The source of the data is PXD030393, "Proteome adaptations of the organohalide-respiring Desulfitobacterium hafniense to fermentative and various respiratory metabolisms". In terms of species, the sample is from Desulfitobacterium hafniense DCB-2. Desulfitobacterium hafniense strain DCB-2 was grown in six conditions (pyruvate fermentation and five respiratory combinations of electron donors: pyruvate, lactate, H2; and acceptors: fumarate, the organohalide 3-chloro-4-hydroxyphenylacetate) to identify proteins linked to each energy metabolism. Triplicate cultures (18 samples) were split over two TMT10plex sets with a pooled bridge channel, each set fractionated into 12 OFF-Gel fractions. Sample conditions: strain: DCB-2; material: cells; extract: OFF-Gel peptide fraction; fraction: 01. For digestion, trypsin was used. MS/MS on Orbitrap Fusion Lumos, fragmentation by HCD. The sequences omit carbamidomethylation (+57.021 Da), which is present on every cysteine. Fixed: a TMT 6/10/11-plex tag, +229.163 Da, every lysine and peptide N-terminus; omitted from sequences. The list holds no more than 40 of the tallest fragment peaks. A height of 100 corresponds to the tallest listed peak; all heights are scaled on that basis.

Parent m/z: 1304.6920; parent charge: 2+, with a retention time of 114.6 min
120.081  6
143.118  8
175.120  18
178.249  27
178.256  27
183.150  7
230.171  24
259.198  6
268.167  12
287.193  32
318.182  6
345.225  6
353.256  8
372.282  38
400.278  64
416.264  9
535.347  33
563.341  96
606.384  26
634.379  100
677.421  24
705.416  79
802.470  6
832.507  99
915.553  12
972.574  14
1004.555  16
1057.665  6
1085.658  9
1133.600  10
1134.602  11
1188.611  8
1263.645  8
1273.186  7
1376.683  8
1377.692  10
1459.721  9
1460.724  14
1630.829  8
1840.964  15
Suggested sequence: GLYAAPLGIM(ox)NEEGDGIFVAGIR - near certain
Modified residues: oxidation on M10
Share of listed intensity explained: 87%
Backbone bonds with an ion: 16 of 22
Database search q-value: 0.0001
Protein match: isochorismate synthase (Dhaf_0469, B8FTY7)
Protein positions: 323-345
Organism: Desulfitobacterium hafniense
Precursor neutral mass: 2607.369 Da
Residues whose order the peaks leave open: N11-E12, G14-D15, G16-V19, G21-I22
What each peak is: 634.379 [b4]; 832.507 [y8]; 563.341 [b3]; 705.416 [b5]; 400.278 [b2]; 372.282 [a2]; 535.347 [a3]; 287.193 [b1]; 606.384 [a4]; 677.421 [a5]; 230.171 [whole tag]; 175.120 [y1]; 1004.555 [y10]; 1460.724 [y14-CH4SO isotope]; 972.574 [b8]; 268.167 [int(PLG)]; 915.553 [b7]; 1134.602 [y11 isotope]; 1133.600 [y11]; 1377.692 [y13 isotope]; 1085.658 [b9]; 1459.721 [y14-CH4SO]; 416.264 [y4]; 1376.683 [y13]; 802.470 [b6]; 1057.665 [a9]; 318.182 [int(GIF)]; 345.225 [y3]; 259.198 [a1]; 120.081 [imm. F]